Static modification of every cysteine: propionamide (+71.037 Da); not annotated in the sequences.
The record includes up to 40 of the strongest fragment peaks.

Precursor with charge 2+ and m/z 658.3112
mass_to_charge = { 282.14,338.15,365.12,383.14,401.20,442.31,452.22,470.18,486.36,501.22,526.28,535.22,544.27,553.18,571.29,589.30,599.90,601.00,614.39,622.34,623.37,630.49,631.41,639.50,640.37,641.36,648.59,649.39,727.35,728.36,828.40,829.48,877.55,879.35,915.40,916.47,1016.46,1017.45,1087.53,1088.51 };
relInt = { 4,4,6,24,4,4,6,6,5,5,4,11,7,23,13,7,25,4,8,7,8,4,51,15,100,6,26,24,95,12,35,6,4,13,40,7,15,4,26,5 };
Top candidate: EVATSTPEYYR, probability 99%
Elemental formula: C58H86N14O21
Explained intensity: 50%
Bonds covered: 8 of 10
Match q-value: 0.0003
Organism: Clostridioides difficile
Precursor neutral mass: 1314.608 Da
What each peak is:
282.14 → b3-18
338.15 → y2
383.14 → b4-18
401.20 → b4
470.18 → b5-18
501.22 → y3
535.22 → y9-18^2+
544.27 → y9^2+
571.29 → b6-18
589.30 → b6
630.49 → y4
727.35 → y5
728.36 → y5 13C
828.40 → y6
829.48 → y6 13C
915.40 → y7
916.47 → y7 13C
1016.46 → y8
1017.45 → y8 13C
1087.53 → y9
1088.51 → y9 13C

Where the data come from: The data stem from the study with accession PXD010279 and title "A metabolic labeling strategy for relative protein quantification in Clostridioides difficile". Taxon: Clostridioides difficile 630. The sample: strain: 630Δerm; material: cells; extract: cytosolic protein fraction; medium: brain heart infusion (BHI) complex medium; time: late exponential phase; internal standard: 15N-labelled cells grown on 15N-CDCM. The digest was prepared with trypsin. Fragmentation was carried out by CID, with LTQ Orbitrap Velos as the instrument. Low-resolution MS/MS; allow 0.5 m/z on fragment masses.